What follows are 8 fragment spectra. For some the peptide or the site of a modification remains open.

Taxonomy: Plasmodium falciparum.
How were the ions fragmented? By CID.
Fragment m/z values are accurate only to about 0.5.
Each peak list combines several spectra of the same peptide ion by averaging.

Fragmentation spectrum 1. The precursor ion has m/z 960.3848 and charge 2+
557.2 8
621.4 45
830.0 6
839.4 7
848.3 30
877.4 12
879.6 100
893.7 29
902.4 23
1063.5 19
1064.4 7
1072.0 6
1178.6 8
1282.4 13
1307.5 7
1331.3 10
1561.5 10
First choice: GES(ph)NQM(ox)NNTNIM(ox)NVNK 85%; or none of these 15%
Stretches of unproven order: G1-N7, N8-T9, N10-I11, M12-K16
Fragment annotation: [(621.4, "y5"), (839.4, "b7-H2O"), (848.3, "y7"), (1063.5, "y9"), (1064.4, "y9 isotope"), (1072.0, "b9"), (1282.4, "b11-NH3"), (1307.5, "y11-NH3"), (1561.5, "b14-H3PO4")]

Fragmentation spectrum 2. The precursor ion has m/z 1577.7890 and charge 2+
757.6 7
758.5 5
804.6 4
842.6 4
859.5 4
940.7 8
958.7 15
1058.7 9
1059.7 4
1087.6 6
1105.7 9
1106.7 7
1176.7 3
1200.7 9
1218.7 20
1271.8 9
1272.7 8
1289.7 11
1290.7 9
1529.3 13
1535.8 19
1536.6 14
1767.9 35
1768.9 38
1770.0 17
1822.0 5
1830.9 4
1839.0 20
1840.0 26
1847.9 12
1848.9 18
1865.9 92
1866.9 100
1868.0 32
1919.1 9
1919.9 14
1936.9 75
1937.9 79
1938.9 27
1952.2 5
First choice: TAELSPFIVFIAPTDQGT(ph)QTEALQQLQK 50%; or TAELSPFIVFIAPTDQGTQT(ph)EALQQLQK 25%; or TAELSPFIVFIAPT(ph)DQGTQTEALQQLQK 15%
The site of the modification is ambiguous.
Fragment annotation, assuming the first: [(757.6, "y6"), (859.5, "b8"), (958.7, "b9"), (1058.7, "y9"), (1059.7, "y9 isotope"), (1087.6, "b10-H2O"), (1105.7, "b10"), (1106.7, "b10 isotope"), (1200.7, "b11-H2O"), (1218.7, "b11"), (1271.8, "b12-H2O"), (1272.7, "b12-H2O isotope"), (1289.7, "b12"), (1290.7, "b12 isotope"), (1535.8, "y13-NH3"), (1536.6, "y13-NH3 isotope"), (1767.9, "y16-H3PO4"), (1839.0, "y17-H3PO4"), (1840.0, "y17-H3PO4 isotope"), (1847.9, "y16-H2O"), (1848.9, "y16-NH3"), (1865.9, "y16"), (1866.9, "y16 isotope"), (1919.9, "y17-NH3"), (1936.9, "y17"), (1937.9, "y17 isotope"), (1952.2, "y18-H3PO4")]

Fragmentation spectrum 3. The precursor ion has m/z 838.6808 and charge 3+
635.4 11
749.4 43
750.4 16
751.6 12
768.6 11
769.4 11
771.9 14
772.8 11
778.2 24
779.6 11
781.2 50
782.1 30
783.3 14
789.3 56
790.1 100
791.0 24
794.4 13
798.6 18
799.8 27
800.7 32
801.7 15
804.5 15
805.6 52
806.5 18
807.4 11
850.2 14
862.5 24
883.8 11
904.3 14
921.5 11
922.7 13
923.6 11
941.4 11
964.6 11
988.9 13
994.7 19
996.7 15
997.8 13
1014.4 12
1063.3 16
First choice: FFNNFQTDS(ph)IDNEINNMNEK 80%; or FFNNFQT(ph)DSIDNEINNMNEK 10%
The site of the modification is ambiguous.
Fragment annotation, assuming the first: [(635.4, "y5"), (749.4, "y6"), (750.4, "y6 isotope"), (862.5, "y7"), (996.7, "y16 2+"), (1014.4, "b8 or b17-H3PO4 2+"), (1063.3, "b17 2+")]

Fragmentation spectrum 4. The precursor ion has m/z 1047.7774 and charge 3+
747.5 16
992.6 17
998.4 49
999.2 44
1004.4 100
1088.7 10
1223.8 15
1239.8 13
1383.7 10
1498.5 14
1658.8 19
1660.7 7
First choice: KPNNIENNEESNC(cam)DNNS(ph)VNKENSNGVK 30%; or KPNNIENNEES(ph)NC(cam)DNNSVNKENSNGVK 20%; or KPNNIENNEESNC(cam)DNNSVNKENS(ph)NGVK 10%; or none of these 40%
The site of the modification is ambiguous.
Fragment annotation, assuming the first: [(747.5, "y7"), (1088.7, "y10"), (1223.8, "y21 2+"), (1383.7, "b12"), (1498.5, "b26 2+ or y26-H2O 2+"), (1658.8, "b14"), (1660.7, "y15-H3PO4")]

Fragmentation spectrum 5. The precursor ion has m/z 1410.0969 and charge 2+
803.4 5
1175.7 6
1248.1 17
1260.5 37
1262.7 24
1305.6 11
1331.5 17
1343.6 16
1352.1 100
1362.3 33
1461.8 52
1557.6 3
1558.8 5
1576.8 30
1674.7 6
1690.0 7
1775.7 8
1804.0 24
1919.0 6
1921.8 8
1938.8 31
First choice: (ac)-S(ph)DHEM(ox)YDNIDAGASQTYPVQAGAIK 98%
Stretches of unproven order: H3-Y6, A11-A13, Q15-K25
Fragment annotation: [(803.4, "b6-H3PO4"), (1175.7, "y11"), (1248.1, "y23 2+"), (1260.5, "b10-H3PO4"), (1262.7, "y12"), (1305.6, "y24 2+"), (1331.5, "b11-H3PO4"), (1461.8, "y15"), (1557.6, "b13"), (1558.8, "y16-H2O"), (1576.8, "y16"), (1674.7, "b15-H3PO4"), (1690.0, "y17"), (1775.7, "b16-H3PO4"), (1804.0, "y18"), (1919.0, "y19"), (1938.8, "b17-H3PO4")]

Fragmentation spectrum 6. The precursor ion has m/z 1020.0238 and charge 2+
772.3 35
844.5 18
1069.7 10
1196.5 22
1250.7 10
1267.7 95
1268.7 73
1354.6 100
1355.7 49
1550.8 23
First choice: GDSDNPVSPTLIQLNNNLK 90%
Stretches of unproven order: G1-N5, P6-V7, P9-T10, Q13-K19
Fragment annotation: [(772.3, "b8"), (1069.7, "y9"), (1196.5, "b12"), (1250.7, "y11-NH3"), (1267.7, "y11"), (1268.7, "y11 isotope"), (1354.6, "y12"), (1355.7, "y12 isotope"), (1550.8, "y14")]

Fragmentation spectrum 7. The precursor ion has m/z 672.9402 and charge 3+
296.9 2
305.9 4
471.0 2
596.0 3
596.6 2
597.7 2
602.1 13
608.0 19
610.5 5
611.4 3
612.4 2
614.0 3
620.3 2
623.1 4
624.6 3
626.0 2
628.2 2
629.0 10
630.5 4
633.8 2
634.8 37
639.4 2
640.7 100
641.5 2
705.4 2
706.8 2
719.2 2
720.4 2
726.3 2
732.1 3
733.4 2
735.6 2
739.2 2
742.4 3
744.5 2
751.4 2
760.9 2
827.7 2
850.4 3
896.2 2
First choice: DRS(ph)ENS(ph)VENTDPKHTK 60%; or DRSENS(ph)VENT(ph)DPKHTK 15%; or DRS(ph)ENSVENT(ph)DPKHTK 10%
The site of the modification is ambiguous.
Fragment annotation, assuming the first: [(305.9, "y5 2+"), (597.7, "b10-H3PO4 2+"), (602.1, "y15-H3PO4 3+"), (610.5, "y5"), (629.0, "y15-H2O 3+ or y15-NH3 3+"), (634.8, "y15 3+"), (640.7, "p-H3PO4 3+"), (850.4, "b7-H3PO4")]

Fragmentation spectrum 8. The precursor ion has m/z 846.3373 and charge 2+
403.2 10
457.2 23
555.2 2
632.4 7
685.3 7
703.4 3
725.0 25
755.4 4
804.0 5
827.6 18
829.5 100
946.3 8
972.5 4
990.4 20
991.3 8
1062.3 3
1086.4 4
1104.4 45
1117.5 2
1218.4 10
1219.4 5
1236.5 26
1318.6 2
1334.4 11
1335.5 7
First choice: NENVMNEDDNNNNR 99%
Stretches of unproven order: N1-E2, E7-D8, D9-N11, N12-R14
Fragment annotation: [(403.2, "y3"), (457.2, "b4"), (685.3, "b6-NH3"), (725.0, "y12 2+"), (946.3, "b8"), (972.5, "y8-H2O"), (990.4, "y8"), (991.3, "y8 isotope"), (1086.4, "y9-H2O"), (1104.4, "y9"), (1218.4, "y10-NH3"), (1219.4, "y10-NH3 isotope"), (1334.4, "y11"), (1335.5, "y11 isotope")]